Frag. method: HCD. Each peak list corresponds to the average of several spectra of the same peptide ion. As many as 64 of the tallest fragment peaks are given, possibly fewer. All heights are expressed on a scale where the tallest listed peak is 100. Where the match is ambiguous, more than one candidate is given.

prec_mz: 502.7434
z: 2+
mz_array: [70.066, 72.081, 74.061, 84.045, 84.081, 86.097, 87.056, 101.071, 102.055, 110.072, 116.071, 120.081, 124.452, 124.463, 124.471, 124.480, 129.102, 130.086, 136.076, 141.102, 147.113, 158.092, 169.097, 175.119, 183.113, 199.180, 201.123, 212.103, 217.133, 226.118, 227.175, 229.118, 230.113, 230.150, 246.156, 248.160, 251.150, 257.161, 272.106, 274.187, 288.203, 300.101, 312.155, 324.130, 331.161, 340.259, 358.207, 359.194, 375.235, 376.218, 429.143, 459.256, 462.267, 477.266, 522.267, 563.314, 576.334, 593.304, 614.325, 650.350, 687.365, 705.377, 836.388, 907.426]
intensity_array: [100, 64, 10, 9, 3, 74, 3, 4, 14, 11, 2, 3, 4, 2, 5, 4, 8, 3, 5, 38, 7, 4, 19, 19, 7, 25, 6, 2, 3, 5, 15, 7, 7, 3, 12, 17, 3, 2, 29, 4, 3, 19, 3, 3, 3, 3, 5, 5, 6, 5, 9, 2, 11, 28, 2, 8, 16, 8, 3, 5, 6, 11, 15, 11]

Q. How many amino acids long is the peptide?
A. Length: 10 residues.

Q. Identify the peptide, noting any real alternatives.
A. PAGGEAFEAR
Estimated probability: 99%

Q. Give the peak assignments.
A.
70.066,imm P
84.045,imm E-H2O
102.055,imm E
120.081,imm F
141.102,a2
158.092,y1-NH3
169.097,b2
175.119,y1
226.118,b3
246.156,y2
522.267,y4
593.304,y5
836.388,y8
907.426,y9

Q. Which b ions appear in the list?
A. b2 and b3.

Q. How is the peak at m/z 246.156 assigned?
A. The annotation at m/z 246.156 is y2, which stands for the last 2 residues (AR), charge 1+.